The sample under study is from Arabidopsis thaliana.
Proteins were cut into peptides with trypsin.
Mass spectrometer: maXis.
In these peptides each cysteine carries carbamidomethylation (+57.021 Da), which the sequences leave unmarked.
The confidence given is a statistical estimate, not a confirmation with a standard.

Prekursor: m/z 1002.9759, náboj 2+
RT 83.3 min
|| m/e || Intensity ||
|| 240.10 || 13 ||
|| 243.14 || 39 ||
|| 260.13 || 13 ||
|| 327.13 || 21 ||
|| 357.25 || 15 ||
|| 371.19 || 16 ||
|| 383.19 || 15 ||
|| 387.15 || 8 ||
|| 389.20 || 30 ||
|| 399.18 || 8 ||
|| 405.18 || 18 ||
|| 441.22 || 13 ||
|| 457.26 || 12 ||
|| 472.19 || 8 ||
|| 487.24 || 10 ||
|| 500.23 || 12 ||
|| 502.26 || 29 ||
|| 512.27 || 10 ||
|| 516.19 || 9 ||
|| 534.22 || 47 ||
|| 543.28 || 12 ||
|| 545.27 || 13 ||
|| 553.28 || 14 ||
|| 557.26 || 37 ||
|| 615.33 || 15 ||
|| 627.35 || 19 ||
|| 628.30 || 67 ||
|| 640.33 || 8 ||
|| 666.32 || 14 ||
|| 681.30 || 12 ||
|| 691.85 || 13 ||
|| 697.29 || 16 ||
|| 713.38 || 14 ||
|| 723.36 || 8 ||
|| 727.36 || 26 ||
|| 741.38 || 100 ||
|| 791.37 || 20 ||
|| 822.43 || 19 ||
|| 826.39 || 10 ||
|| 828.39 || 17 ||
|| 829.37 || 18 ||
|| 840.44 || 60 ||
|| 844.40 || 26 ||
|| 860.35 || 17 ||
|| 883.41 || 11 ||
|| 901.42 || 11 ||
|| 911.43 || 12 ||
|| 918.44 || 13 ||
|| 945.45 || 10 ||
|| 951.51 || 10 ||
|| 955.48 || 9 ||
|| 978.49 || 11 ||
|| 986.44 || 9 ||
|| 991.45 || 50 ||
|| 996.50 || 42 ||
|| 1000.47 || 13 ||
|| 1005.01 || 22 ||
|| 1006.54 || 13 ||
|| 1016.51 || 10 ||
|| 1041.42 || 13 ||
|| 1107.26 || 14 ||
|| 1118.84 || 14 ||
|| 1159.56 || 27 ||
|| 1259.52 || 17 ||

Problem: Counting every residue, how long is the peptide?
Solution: 17 residues.

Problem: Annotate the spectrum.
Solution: 389.20: y3; 828.39: y6; 991.45: y7; 243.14: b2; 502.26: b5; 615.33: b6; 844.40: b8; 901.42: b9; 371.19: y3-H2O; 500.23: y4-H2O; 1259.52: y10-NH3; 383.19: b4-H2O; 826.39: b8-H2O; 883.41: b9-H2O; 996.50: b10-H2O; 1159.56: b11-H2O; 387.15: int. EQE; 405.18: int. FEQ

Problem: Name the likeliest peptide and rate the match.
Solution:
1) ELASTINDGLYYFEQEL (confident)

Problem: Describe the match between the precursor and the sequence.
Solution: The calculated m/z equals 1002.9755; accordingly, the error equals +0.4 ppm.

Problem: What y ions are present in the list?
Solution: y3, y6 and y7.